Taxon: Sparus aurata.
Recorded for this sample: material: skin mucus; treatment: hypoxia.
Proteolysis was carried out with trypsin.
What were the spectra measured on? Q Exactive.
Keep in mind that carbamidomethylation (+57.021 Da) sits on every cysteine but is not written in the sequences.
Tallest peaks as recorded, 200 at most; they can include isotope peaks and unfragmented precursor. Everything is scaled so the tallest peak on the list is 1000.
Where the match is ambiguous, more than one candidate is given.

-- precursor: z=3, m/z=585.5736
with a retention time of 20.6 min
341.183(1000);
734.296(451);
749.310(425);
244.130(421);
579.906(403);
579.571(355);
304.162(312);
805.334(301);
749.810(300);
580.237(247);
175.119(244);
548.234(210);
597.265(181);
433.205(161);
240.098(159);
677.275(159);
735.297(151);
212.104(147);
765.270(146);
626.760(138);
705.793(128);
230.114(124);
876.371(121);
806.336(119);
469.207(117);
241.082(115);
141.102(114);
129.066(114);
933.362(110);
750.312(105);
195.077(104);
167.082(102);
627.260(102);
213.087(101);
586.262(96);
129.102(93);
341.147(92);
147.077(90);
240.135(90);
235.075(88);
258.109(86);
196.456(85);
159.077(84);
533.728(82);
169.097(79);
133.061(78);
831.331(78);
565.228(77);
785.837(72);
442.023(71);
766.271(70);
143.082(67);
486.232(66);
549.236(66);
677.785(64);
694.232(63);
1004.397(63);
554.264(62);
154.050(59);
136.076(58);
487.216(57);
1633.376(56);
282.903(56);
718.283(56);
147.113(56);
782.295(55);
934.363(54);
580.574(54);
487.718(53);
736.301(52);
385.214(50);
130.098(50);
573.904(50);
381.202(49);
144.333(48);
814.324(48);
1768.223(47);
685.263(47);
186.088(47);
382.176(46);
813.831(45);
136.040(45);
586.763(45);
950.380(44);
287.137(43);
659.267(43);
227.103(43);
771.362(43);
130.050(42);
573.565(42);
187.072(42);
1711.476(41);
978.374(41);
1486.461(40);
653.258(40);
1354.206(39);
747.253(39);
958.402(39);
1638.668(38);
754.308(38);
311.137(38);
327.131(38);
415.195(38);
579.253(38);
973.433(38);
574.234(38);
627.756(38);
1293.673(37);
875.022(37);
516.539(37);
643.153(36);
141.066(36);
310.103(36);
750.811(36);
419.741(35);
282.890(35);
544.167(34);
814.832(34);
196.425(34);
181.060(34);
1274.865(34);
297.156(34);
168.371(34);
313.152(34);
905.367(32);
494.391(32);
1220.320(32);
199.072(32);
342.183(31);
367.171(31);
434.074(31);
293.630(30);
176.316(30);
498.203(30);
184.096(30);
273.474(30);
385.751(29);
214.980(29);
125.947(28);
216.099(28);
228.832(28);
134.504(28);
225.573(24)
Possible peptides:
1. QESGTGEAPAAGEDEER plus a sodium ion in place of a proton (+21.982 Da), site not determined 90%
Species: Sparus aurata
Labelled peaks: y6 734.296; y15²⁺ 749.310; precursor-H2O³⁺ iso1 579.906; precursor-H2O³⁺ 579.571; y2 304.162; y7 805.334; y15²⁺ iso1 749.810; precursor-H2O³⁺ iso2 580.237; y1 175.119; y4 548.234; y3 433.205; b2-H2O 240.098; y5 677.275; y6 iso1 735.297; b8-NH3 765.270; y12²⁺ 626.760; y14²⁺ 705.793; a2 230.114; y8 876.371; y7 iso1 806.336; b2-NH3 241.082; internal-AP-CO 141.102; internal-AG 129.066; b10-NH3 933.362; y15²⁺ iso2 750.312; y12²⁺ iso1 627.260; internal-APA 240.135; b2 258.109; internal-GT 159.077; internal-AP 169.097; b8-NH3 iso1 766.271; internal-AA 143.082; y4 iso1 549.236; b7-NH3 694.232; b11-NH3 1004.397; y9²⁺ 487.216; b8 782.295; b10-NH3 iso1 934.363; precursor-H2O³⁺ iso3 580.574; y9²⁺ iso1 487.718; y6 iso2 736.301; y16²⁺ 813.831; b10 950.380; y2-NH3 287.137; y5-H2O 659.267; internal-GE 187.072; b3-H2O 327.131; y3-H2O 415.195; y9 973.433; y12²⁺ iso2 627.756; internal-GT-H2O 141.066; internal-TGE[+21.9819] 310.103; y15²⁺ iso3 750.811; internal-PAAG 297.156; internal-GTG 216.099